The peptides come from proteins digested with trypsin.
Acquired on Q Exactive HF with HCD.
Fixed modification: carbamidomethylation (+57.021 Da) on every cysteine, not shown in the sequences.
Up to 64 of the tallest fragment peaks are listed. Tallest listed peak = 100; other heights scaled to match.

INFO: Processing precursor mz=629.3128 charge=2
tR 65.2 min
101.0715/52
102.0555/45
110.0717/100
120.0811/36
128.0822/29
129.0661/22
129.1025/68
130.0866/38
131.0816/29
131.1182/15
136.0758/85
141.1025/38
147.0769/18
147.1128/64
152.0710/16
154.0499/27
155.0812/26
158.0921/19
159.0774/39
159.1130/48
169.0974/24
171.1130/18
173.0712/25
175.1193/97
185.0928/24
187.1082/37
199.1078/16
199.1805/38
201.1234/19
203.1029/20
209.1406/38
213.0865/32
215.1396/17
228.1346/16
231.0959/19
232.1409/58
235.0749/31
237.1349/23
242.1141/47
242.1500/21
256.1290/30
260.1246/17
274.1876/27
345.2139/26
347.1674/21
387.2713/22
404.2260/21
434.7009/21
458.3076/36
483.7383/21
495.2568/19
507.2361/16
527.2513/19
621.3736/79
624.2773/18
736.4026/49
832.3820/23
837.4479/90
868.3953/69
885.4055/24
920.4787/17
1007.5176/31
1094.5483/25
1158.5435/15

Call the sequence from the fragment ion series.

Precursor record: m/z 629.3128 | charge 2+ | neutral mass 1256.611 Da.

Starting from water plus a proton (19.018), the y series reads from the C-terminus:
y1 175.1193: +156.1015 = R
y2 274.1876: +99.0683 = V
y3 387.2713: +113.0837 = L/I
y4 458.3076: +71.0363 = A
y5 621.3736: +163.0660 = Y
y6 736.4026: +115.0290 = D
y7 837.4479: +101.0453 = T
y(n) 1158.5435: +321.0956 = a stretch of undetermined residues
What is left from the last y ion to MH+: 99.07 = V

That gives V[gap 321.0956]TDYALVR; these steps do not settle the rest. Any L could be I.

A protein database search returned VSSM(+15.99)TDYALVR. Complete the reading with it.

- SSM(+15.99): calculated 321.099, observed 321.0956
Total: 1256.607 Da calculated, 1256.611 Da from the precursor.

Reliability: almost certain
Labelled peaks:
- y1, 175.1193
- y7, 837.4479
- Imm-Y, 136.0758
- y5, 621.3736
- y6, 736.4026
- a2, 159.1130
- b2, 187.1082
- y4, 458.3076
- y9-CH4SO, 1007.5176
- b3-H2O, 256.1290
- y2, 274.1876
- y10-CH4SO, 1094.5483
- b2-H2O, 169.0974
- y3, 387.2713
- y8-H2O^2, 483.7383
- y1-NH3, 158.0921
- y9-H2O^2, 527.2513
- y8-CH4SO, 920.4787
- y10, 1158.5435